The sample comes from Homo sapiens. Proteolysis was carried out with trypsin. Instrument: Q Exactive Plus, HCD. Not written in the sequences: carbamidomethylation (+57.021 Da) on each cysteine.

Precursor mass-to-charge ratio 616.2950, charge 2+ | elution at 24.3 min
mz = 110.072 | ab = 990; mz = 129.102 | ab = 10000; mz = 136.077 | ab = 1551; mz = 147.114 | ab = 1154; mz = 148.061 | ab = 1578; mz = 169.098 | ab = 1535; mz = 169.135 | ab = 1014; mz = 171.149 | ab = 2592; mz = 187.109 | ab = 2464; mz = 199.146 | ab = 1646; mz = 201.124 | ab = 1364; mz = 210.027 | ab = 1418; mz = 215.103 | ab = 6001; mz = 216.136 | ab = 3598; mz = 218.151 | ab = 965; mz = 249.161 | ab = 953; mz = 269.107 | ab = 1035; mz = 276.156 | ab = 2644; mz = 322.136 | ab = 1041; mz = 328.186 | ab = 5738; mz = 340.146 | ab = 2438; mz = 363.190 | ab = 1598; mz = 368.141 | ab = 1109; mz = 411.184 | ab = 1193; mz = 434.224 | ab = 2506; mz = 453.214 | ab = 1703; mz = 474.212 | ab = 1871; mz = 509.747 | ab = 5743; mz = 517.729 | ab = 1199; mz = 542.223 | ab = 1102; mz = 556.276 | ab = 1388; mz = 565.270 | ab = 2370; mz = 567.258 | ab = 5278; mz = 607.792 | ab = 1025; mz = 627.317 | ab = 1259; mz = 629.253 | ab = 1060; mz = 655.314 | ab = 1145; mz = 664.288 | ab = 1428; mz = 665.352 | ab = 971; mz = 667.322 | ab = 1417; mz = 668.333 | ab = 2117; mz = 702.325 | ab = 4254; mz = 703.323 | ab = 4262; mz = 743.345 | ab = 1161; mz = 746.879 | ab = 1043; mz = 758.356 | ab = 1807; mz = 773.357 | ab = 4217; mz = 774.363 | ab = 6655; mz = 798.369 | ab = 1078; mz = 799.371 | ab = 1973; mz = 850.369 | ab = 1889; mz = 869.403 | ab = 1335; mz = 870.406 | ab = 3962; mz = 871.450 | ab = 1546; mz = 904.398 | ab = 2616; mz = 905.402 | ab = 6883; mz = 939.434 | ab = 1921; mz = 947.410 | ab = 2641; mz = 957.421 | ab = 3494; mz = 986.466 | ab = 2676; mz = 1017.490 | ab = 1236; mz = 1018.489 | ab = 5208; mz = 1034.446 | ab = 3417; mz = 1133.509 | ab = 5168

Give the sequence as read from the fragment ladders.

Neutral mass 1230.575 Da (precursor m/z 616.2950, 2+).

The y ions, taken from the C-terminus, build up from water plus a proton (19.018):
y1 148.061: +129.043 = E
y2 276.156: +128.095 = K
y3 363.190: +87.034 = S
y4 434.224: +71.034 = A
y5 565.270: +131.046 = M
y6 702.325: +137.055 = H
y7 773.357: +71.032 = A
y8 904.398: +131.041 = M
y9 1017.490: +113.092 = L/I
What remains between the final y ion and the whole peptide (MH+)? 214.09 = possibly D + V (order not shown)

b series from the N-terminal end, starting value H+ (1.007):
b2 215.103: +214.096 = possibly D + V (order not shown)
b3 328.186: +113.083 = L/I
b 667.322: +339.136 = a stretch of undetermined residues
b 798.369: +131.047 = M
b 869.403: +71.034 = A
End of the b ladder to MH+ - H2O: 344.17 = a stretch of undetermined residues

Reading, N- to C-terminus: [214.096]LMAHMASKE (unresolved stretches are given as masses). Any L could be I.

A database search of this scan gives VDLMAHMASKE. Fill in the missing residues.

214.096 = VD (calculated 214.095)
Total: 1230.574 Da calculated, 1230.575 Da from the precursor.

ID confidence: 99%
Peak annotations: immonium H = 110.072, y1+ = 148.061, a2+ = 187.109, b2+ = 215.103, y2+ = 276.156, b3+ = 328.186, internal MAH = 340.146, y3+ = 363.190, internal AHMA = 411.184, y4+ = 434.224, y5+ = 565.270, p-NH3++ = 607.792, b6+ = 667.322, y6+ = 702.325, y7+ = 773.357, b7+ = 798.369, b8+ = 869.403, y8+ = 904.398, y9+ = 1017.490